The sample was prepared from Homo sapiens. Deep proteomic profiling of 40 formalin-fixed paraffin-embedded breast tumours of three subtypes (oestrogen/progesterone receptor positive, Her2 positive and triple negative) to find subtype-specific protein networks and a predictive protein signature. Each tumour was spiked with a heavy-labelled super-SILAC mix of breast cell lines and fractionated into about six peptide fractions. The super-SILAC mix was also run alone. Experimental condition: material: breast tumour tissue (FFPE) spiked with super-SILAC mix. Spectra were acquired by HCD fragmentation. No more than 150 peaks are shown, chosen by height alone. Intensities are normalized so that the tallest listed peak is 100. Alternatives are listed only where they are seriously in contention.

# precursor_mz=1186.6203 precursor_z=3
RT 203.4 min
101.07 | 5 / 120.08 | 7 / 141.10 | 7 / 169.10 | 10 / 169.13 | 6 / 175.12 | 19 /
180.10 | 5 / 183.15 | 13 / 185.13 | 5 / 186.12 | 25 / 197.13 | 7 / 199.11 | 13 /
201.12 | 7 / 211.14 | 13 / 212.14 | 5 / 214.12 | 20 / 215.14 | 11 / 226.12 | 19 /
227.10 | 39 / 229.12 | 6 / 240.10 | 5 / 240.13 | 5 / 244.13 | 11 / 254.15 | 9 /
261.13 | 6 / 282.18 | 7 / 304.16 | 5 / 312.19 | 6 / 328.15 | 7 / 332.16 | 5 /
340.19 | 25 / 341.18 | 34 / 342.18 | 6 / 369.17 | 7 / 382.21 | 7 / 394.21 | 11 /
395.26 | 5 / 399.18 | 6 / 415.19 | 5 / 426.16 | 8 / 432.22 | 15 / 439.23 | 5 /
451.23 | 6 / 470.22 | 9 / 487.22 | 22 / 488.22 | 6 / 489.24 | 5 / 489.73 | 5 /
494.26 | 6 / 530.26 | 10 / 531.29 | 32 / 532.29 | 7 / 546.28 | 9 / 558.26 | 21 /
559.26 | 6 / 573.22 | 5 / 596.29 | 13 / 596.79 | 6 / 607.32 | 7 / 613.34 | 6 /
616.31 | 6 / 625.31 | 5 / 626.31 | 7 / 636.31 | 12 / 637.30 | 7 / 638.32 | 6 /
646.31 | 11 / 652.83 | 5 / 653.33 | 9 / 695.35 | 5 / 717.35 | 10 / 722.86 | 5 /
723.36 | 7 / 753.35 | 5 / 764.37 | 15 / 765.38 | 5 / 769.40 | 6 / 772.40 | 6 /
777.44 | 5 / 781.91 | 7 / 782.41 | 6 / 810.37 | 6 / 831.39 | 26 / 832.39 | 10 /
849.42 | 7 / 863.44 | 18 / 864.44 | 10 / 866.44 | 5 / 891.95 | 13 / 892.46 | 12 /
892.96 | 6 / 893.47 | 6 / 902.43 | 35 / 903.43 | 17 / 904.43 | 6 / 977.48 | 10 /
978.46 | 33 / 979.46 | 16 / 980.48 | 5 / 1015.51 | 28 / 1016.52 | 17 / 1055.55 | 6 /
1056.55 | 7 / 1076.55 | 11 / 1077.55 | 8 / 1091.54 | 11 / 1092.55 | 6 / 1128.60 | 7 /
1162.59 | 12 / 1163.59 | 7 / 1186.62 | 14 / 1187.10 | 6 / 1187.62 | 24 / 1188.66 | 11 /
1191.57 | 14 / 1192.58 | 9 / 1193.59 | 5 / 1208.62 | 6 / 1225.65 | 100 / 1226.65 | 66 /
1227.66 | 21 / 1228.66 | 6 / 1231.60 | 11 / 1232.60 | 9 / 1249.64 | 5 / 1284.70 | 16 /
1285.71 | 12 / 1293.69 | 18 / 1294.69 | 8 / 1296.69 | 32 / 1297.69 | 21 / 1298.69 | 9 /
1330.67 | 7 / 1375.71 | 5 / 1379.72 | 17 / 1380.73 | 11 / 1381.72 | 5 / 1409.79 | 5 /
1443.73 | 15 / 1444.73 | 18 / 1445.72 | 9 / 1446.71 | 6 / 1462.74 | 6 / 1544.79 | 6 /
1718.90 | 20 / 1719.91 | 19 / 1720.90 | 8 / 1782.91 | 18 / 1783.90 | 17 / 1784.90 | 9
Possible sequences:
#1 NVPAGPAGGQQVDLASVLTPEIM(ox)APILANADVQER, high
PTMs: oxidation on M23; Elemental formula: C153H253N43O52S; Precursor mass error: +5.5 ppm; Intensity explained: 66%; Source protein: Proteasomal ubiquitin receptor ADRM1 (ADRM1, Q16186); Species: Homo sapiens; Order not fixed by the main ion series: N1-V2, P3-A4, P6-A7, G8-Q10, L14-S16, V17-T19, P20-I22
Peak labels: 101.07 [imm(Q)] | 141.10 [int PA-CO] | 169.10 [int PA] | 169.13 [int VP-CO] | 175.12 [y1] | 183.15 [int PI-CO] | 185.13 [int LA] | 186.12 [a2] | 197.13 [int VP] | 199.11 [int TP] | 201.12 [int DL-CO] | 211.14 [int PI] | 214.12 [b2] | 215.14 [int LT] | 226.12 [int PAG] | 227.10 [int PE] | 229.12 [int DL] | 261.13 [int IM(ox)] | 282.18 [int API] | 304.16 [y2] | 312.19 [int LTP] | 328.15 [int TPE] | 332.16 [int IM(ox)A] | 340.19 [int PEI] | 382.21 [b4] | 394.21 [int PAGPA] | 395.26 [int APIL] | 415.19 [y3-NH3] | 432.22 [y3] | 439.23 [b5] | 451.23 [int PAGPAG] | 487.22 [int PEIM(ox)] | 531.29 [y4] | 532.29 [y4+i] | 558.26 [int PEIM(ox)A] | 559.26 [int PEIM(ox)A+i] | 607.32 [b7] | 646.31 [y5] | 717.35 [y6] | 831.39 [y7] | 832.39 [y7+i] | 849.42 [b10] | 891.95 [y16(2+)] | 892.46 [y16(2+)+i] | 892.96 [y16(2+)+2i] | 893.47 [y16(2+)+3i] | 902.43 [y8] | 903.43 [y8+i] | 904.43 [y8+2i] | 977.48 [b11] | 1015.51 [y9] | 1016.52 [y9+i] | 1076.55 [b12] | 1077.55 [b12+i] | 1128.60 [y10] | 1186.62 [p(3+)] | 1191.57 [b13] | 1192.58 [b13+i] | 1193.59 [b13+2i] | 1208.62 [y11-NH3] | 1225.65 [y11] | 1226.65 [y11+i] | 1227.66 [y11+2i] | 1228.66 [y11+3i] | 1296.69 [y12] | 1297.69 [y12+i] | 1298.69 [y12+2i] | 1379.72 [y13-CH4SO] | 1380.73 [y13-CH4SO+i] | 1381.72 [y13-CH4SO+2i] | 1443.73 [y13] | 1444.73 [b16-H2O] | 1445.72 [b16-H2O+i] | 1462.74 [b16] | 1718.90 [y16-CH4SO] | 1719.91 [y16-CH4SO+i] | 1720.90 [y16-CH4SO+2i] | 1782.91 [y16] | 1783.90 [y16+i] | 1784.90 [y16+2i]